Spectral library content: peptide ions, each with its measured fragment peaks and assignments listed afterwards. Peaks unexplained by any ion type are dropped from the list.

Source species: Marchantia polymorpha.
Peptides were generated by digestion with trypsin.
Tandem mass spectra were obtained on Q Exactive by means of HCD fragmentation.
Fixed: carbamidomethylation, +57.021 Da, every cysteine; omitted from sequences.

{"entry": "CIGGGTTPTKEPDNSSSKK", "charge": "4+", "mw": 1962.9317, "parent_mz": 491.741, "msms": [[129.103, 682, "y1-18"], [130.087, 121, "y1-17"], [133.043, 165, "a1"], [147.113, 192, "y1"], [171.114, 124, "internal IG"], [185.093, 57, "internal PD-28"], [199.109, 80, "internal TP"], [213.088, 60, "internal PD"], [216.135, 74, "y4-18^2+"], [230.152, 82, "internal TK"], [246.128, 1000, "a2"], [273.121, 66, "internal GGGT"], [274.122, 231, "b2"], [275.209, 56, "y2"], [327.204, 131, "internal PTK"], [359.193, 55, "internal TKE"], [431.719, 64, "y8^2+"], [439.896, 124, "y12^3+"], [449.273, 107, "y4"], [528.223, 156, "b6-18"], [536.304, 67, "y5"], [560.284, 84, "y10^2+"], [610.815, 120, "y11^2+"], [650.340, 171, "y6"], [650.828, 66, "y12-17^2+"], [659.338, 427, "y12^2+"], [709.860, 52, "y13^2+"], [862.430, 331, "y8"]]}
Confidence: 99%